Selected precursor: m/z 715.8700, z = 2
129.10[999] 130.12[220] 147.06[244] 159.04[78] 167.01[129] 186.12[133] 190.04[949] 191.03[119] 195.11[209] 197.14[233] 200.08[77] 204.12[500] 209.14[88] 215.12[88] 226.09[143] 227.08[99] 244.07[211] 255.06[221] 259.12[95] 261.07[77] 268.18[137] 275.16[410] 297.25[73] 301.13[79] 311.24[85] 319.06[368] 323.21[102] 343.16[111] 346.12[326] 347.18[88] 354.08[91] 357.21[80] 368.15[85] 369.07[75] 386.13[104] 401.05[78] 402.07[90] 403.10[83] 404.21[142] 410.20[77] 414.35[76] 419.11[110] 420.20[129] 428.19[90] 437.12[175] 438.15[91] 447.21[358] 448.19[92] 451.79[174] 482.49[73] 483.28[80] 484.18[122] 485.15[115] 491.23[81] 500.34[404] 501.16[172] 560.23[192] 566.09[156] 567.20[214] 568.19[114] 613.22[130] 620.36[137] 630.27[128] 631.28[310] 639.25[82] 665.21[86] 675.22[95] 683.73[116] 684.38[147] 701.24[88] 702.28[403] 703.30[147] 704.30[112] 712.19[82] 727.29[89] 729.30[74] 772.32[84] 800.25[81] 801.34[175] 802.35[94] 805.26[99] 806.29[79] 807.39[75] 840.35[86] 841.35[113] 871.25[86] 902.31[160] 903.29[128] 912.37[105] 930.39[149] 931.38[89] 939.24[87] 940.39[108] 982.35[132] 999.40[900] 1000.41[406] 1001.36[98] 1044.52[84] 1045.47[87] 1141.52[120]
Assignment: (-nh3)-QM(ox)KNEVAALTAAGK
Match confidence: 0.99
Next best: none close
Mods: ammonia loss on the N-terminus and oxidation on M2; Chemical formula: C60H103N17O21S; Calculated mass: 1429.7235 Da; Intensity explained: 34%; Bond coverage: 12 of 13; Organism: Mus musculus; Measured neutral mass: 1429.725 Da; Residues the ladder does not order: Q1-M2
Peak annotations: 129.10 y1-H2O | 147.06 y1 | 204.12 y2 | 259.12 b2 | 275.16 y3 | 346.12 y4 | 447.21 y5 | 448.19 y5 iso1 | 501.16 b4 | 560.23 y6 | 613.22 b5-NH3 or y7-H2O | 630.27 b5 | 631.28 y7 | 684.38 y8-H2O | 701.24 a6 | 702.28 y8 | 703.30 y8 iso1 | 712.19 b6-NH3 | 729.30 b6 | 800.25 b7 | 801.34 y9 | 802.35 y9 iso1 | 871.25 b8 | 930.39 y10 | 931.38 y10 iso1 | 1044.52 y11

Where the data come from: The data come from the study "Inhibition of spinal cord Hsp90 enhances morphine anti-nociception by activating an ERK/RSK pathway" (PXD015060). Biological source: Mus musculus. The sample: material: spinal cord lysate; extract: SDS-PAGE gel slice, in-gel trypsin digest. MS/MS acquired on Orbitrap Fusion Lumos. Low-resolution MS/MS; allow 0.5 m/z on fragment masses.